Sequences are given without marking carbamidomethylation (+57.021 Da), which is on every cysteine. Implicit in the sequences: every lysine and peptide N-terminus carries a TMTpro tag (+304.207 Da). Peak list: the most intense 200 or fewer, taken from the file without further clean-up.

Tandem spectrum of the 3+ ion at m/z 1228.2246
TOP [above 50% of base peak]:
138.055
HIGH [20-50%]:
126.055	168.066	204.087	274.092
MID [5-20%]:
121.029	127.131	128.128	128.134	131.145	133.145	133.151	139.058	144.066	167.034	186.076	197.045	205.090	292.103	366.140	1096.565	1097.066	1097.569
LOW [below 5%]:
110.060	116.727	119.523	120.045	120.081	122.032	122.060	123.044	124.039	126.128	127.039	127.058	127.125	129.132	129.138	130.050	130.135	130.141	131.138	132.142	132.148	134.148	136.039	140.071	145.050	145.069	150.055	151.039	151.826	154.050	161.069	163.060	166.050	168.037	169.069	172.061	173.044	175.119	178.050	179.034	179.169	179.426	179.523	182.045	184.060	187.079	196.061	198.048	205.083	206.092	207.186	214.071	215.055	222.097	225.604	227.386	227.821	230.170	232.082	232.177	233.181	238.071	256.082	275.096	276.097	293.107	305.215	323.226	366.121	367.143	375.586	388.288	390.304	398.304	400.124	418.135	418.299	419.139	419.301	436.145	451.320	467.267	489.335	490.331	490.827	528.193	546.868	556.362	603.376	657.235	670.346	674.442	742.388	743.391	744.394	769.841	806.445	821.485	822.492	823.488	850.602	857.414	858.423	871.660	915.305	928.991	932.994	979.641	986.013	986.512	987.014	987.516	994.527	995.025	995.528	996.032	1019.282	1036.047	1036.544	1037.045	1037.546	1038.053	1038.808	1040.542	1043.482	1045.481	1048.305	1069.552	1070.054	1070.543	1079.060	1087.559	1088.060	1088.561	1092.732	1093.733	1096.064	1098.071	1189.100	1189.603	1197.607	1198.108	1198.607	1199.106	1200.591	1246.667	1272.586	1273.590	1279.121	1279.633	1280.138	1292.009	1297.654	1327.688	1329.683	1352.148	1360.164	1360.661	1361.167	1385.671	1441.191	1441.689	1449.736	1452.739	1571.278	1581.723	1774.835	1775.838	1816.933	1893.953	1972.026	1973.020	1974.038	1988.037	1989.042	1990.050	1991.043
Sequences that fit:
1) LANLTQGEDQYYLR carrying about 1695 Da of N-glycan of unsettled composition [strong]
What each peak is: 126.128 = tag reporter | 127.125 = tag reporter | 127.131 = tag reporter | 128.128 = tag reporter | 128.134 = tag reporter | 129.132 = tag reporter | 129.138 = tag reporter | 130.135 = tag reporter | 130.141 = tag reporter | 131.138 = tag reporter | 131.145 = tag reporter | 132.142 = tag reporter | 132.148 = tag reporter | 133.145 = tag reporter | 133.151 = tag reporter | 134.148 = tag reporter | 138.055 = HexNAc fragment | 139.058 = HexNAc fragment isotope | 144.066 = HexNAc fragment | 145.069 = HexNAc fragment isotope | 168.066 = HexNAc-2H2O | 169.069 = HexNAc-2H2O isotope | 175.119 = y1 | 186.076 = HexNAc-H2O | 187.079 = HexNAc-H2O isotope | 204.087 = HexNAc | 205.090 = HexNAc isotope | 206.092 = HexNAc 2nd isotope | 274.092 = NeuAc-H2O | 275.096 = NeuAc-H2O isotope | 276.097 = NeuAc-H2O 2nd isotope | 292.103 = NeuAc | 293.107 = NeuAc isotope | 305.215 = cleaved tag | 366.140 = HexHexNAc | 367.143 = HexHexNAc isotope | 390.304 = a1 | 418.299 = b1 | 419.301 = b1 isotope | 742.388 = y5 | 743.391 = y5 isotope | 744.394 = y5 2nd isotope | 994.527 = Y0 2+ | 995.025 = Y0 2+ isotope | 995.528 = Y0 2+ 2nd isotope | 996.032 = Y0 2+ 3rd isotope | 1096.064 = Y1 2+

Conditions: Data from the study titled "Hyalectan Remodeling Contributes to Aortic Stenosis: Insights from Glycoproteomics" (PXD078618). Taxonomy: Homo sapiens. Recorded for this sample: material: aortic valve leaflet; extract: guanidine HCl extract, glycopeptide enriched (HILIC-Z); multiplexed groups: control valve, noncalcified and calcified regions of diseased valve, pooled reference. The protein sample was treated with trypsin for digestion. Spectra were acquired by HCD fragmentation; the instrument was Orbitrap Ascend.